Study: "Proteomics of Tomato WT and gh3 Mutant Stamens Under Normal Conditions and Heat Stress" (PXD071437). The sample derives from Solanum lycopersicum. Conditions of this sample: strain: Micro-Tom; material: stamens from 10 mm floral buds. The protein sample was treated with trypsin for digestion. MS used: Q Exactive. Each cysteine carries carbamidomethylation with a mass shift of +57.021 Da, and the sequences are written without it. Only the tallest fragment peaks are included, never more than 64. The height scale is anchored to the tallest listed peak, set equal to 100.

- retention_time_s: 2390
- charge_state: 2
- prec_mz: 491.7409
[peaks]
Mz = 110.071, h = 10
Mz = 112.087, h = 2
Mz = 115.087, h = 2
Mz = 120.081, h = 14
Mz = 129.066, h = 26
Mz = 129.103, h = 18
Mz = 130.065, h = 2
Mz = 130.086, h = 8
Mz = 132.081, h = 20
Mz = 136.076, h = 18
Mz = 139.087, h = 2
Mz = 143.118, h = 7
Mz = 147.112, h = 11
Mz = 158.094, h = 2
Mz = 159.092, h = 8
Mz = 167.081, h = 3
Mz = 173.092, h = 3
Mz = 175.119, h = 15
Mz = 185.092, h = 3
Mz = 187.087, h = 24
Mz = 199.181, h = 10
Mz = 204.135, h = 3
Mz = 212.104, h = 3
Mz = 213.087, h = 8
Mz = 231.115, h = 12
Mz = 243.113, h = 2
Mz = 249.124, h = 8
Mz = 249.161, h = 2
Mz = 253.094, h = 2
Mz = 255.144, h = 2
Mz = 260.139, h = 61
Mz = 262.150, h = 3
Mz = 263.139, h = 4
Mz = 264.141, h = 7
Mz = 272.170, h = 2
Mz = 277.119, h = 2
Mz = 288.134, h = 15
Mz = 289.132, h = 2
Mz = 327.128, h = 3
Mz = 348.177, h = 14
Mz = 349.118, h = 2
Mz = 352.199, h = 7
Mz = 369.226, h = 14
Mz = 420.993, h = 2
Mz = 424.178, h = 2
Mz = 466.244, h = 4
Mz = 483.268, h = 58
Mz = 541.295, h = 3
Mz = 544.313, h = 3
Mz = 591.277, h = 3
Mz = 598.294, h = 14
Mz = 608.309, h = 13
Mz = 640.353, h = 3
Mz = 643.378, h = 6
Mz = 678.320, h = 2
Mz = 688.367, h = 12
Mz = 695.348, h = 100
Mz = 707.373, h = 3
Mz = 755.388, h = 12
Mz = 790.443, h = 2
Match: TWPDNPPR
Estimated confidence: very strong
Other contenders: -
Mods: none
Molecular formula: C44H63N13O13
Theoretical neutral mass: 981.4668 Da
Precursor mass error: +0.4 ppm
Explained intensity: 54%
Cleavages seen: 6 of 7
Measured neutral mass: 981.467 Da
Fragment assignments: 695.348 y6, 260.139 a2, 483.268 y4, 288.134 b2, 175.119 y1, 369.226 y3, 348.177 y6 2+, 598.294 y5, 213.087 int(PD), 159.092 immonium W, 352.199 y3-NH3, 466.244 y4-NH3, 185.092 int(PD-CO), 327.128 int(PDN), 212.104 int(NP), 272.170 y2, 158.094 y1-NH3, 678.320 y6-NH3, 255.144 y2-NH3, 112.087 immonium R-NH3